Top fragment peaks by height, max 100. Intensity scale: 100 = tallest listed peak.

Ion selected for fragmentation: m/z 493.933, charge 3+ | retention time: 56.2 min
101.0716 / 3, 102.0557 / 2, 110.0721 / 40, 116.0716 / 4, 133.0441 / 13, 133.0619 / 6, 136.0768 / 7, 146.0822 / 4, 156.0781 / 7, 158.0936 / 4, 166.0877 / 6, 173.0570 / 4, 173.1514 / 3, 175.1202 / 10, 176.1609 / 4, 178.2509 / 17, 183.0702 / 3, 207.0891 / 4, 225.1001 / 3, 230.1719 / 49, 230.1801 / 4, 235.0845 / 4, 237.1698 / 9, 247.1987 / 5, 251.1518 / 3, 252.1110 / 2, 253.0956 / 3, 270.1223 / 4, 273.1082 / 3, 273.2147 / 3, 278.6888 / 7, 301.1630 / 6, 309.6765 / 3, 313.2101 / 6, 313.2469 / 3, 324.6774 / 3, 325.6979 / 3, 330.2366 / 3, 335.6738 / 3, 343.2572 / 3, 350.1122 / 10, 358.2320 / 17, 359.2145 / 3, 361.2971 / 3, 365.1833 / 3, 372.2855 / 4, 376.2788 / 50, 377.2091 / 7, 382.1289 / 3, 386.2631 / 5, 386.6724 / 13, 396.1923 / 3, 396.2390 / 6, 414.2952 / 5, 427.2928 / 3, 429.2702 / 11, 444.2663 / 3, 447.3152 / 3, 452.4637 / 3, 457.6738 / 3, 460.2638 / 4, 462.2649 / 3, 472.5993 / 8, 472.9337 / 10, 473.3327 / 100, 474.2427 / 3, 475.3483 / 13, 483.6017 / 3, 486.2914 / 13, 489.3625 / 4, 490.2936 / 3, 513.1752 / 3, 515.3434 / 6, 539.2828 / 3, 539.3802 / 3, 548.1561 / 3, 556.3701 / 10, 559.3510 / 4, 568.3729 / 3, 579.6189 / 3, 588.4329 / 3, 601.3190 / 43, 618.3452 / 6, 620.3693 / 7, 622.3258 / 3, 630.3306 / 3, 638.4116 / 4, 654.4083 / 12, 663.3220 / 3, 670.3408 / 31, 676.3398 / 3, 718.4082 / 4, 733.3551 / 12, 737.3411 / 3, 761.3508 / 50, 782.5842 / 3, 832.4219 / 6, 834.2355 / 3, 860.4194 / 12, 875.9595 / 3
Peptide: (+229.16)-QAGDC(+57.02)VM(+15.99)PK(+229.16)
ID confidence: 0.99
Modifications: a TMT 6/10/11-plex tag on the N-terminus, carbamidomethylation on C5, oxidation on M7 and a TMT 6/10/11-plex tag on K9 | Monoisotopic mass: 1478.7627 Da | Share of listed intensity explained: 50% | Bond coverage: 8 of 8 | From protein: MOSC domain containing protein (Dhaf_1402, B8FNT3) | Location: 113-121 | Organism: Desulfitobacterium hafniense | Neutral mass: 1478.777 Da | Cleavage: one end was not made by the enzyme
Peak annotations: 101.0716 -> immonium Q; 133.0441 -> immonium C(cam); 230.1719 -> whole tag; 237.1698 -> y2++; 330.2366 -> a1; 358.2320 -> b1; 376.2788 -> y1; 429.2702 -> b2; 472.5993 -> precursor-CH4SO+++; 472.9337 -> precursor-CH4SO+++ M+1; 473.3327 -> y2; 486.2914 -> b3; 556.3701 -> y3-CH4SO; 601.3190 -> b4; 620.3693 -> y3; 733.3551 -> a5; 761.3508 -> b5; 832.4219 -> a6; 860.4194 -> b6

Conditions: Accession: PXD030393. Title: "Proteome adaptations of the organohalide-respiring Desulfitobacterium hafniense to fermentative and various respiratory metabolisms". Sample organism: Desulfitobacterium hafniense DCB-2. Experimental condition: strain: DCB-2; material: cells; extract: OFF-Gel peptide fraction; fraction: 04. The digestion used trypsin. The measurements used Orbitrap Fusion Lumos as the mass spectrometer and HCD for fragmentation.